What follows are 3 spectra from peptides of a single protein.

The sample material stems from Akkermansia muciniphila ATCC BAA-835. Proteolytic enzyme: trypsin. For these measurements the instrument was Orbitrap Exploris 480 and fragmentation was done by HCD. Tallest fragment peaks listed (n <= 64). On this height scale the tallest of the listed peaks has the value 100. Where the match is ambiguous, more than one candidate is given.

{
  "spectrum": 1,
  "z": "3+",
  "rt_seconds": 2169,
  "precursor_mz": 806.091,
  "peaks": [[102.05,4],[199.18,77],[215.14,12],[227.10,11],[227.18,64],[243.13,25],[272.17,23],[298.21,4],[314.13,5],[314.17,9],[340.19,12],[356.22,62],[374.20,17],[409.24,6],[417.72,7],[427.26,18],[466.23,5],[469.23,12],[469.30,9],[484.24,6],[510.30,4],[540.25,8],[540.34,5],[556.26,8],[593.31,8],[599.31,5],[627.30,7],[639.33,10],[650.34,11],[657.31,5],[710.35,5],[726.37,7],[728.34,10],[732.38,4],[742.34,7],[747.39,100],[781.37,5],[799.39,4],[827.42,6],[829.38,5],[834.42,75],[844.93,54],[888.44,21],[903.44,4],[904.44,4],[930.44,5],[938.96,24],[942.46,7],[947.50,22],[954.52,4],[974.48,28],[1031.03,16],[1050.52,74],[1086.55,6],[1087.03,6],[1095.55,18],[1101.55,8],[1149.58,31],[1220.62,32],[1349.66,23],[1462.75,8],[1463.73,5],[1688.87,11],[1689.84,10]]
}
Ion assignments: {"imm(E)": 102.05, "a2": 199.18, "internal-LE-CO": 215.14, "internal-PE": 227.10, "b2": 227.18, "internal-LE": 243.13, "y2": 272.17, "internal-SPE": 314.13, "internal-ELA": 314.17, "internal-PEL": 340.19, "b3": 356.22, "y7 2+": 374.20, "y8 2+": 417.72, "internal-LELA": 427.26, "internal-PELE": 469.23, "b4": 469.30, "b5": 540.34, "y5": 593.31, "internal-PELEAV": 639.33, "y6": 650.34, "y7": 747.39, "y8": 834.42, "y16 2+": 844.93, "y17 2+": 888.44, "y18 2+": 938.96, "y9": 947.50, "b9": 954.52, "y19 2+": 974.48, "y20 2+": 1031.03, "y10": 1050.52, "y21-H2O 2+": 1086.55, "y21-NH3 2+": 1087.03, "y21 2+": 1095.55, "y11": 1149.58, "y12": 1220.62, "y13": 1349.66, "y14": 1462.75}
Peptide candidates:
- ILELATSPELEAVCISPGPSHPR, probability 99%

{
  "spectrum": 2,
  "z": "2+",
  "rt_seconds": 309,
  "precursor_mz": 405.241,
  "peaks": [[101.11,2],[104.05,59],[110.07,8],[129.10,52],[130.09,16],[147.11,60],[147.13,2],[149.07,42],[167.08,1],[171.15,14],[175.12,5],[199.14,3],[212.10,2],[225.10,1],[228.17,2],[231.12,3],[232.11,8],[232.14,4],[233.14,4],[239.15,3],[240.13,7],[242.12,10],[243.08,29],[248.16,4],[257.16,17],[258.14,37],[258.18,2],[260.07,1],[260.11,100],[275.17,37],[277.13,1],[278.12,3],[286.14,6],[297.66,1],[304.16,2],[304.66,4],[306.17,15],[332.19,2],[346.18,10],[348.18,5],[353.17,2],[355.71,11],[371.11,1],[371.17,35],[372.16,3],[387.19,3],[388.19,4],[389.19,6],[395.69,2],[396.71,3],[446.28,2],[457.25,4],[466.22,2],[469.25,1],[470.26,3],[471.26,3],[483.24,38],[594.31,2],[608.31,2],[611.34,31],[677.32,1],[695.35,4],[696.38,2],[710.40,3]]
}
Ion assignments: {"imm(K)": 101.11, "imm(H)": 110.07, "a2": 171.15, "y1": 175.12, "b2": 199.14, "y4 2+": 242.12, "y5-NH3 2+": 297.66, "y5 2+": 306.17, "y3": 346.18, "y6 2+": 355.71, "b4-H2O": 446.28, "y4-NH3": 466.22, "y4": 483.24, "y5-NH3": 594.31, "y5": 611.34, "y6": 710.40}
Peptide candidates:
- VVKHGNR, probability 99%

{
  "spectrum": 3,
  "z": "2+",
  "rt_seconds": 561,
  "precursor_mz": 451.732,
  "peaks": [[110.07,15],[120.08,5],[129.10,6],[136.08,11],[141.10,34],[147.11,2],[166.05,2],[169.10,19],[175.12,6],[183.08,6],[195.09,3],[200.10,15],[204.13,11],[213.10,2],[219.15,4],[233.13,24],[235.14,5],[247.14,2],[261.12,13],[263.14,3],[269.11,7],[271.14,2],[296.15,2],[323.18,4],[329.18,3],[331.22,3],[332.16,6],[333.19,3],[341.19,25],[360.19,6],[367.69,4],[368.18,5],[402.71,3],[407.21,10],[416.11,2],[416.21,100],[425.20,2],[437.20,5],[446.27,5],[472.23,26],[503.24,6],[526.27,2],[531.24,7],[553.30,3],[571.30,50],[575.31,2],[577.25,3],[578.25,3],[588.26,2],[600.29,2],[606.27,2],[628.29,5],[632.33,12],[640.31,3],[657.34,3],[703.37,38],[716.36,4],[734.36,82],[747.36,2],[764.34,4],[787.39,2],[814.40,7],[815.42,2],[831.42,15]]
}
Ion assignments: {"imm(H)": 110.07, "y1-H2O": 129.10, "imm(Y)": 136.08, "a2": 141.10, "y1": 147.11, "b2": 169.10, "internal-HG": 195.09, "y2": 204.13, "internal-PY-CO": 233.13, "internal-YV-CO": 235.14, "internal-PY": 261.12, "internal-YV": 263.14, "internal-MH": 269.11, "y3-H2O": 323.18, "b3": 332.16, "y3": 341.19, "internal-PYV": 360.19, "y6 2+": 367.69, "internal-VMH": 368.18, "y7 2+": 416.21, "internal-VMHG": 425.20, "y4": 472.23, "internal-YVMH": 531.24, "y5": 571.30, "internal-PYVMH": 628.29, "y6": 734.36, "y7": 831.42}
Peptide candidates:
- APYVMHGK, probability 99%

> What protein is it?
Anthranilate phosphoribosyltransferase (trpD, B2ULG6).

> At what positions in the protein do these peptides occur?
ILELATSPELEAVCISPGPSHPR (36-58), APYVMHGK (97-104), VVKHGNR (305-311).

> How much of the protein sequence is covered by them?
That is 38 of 530 residues, so 7%.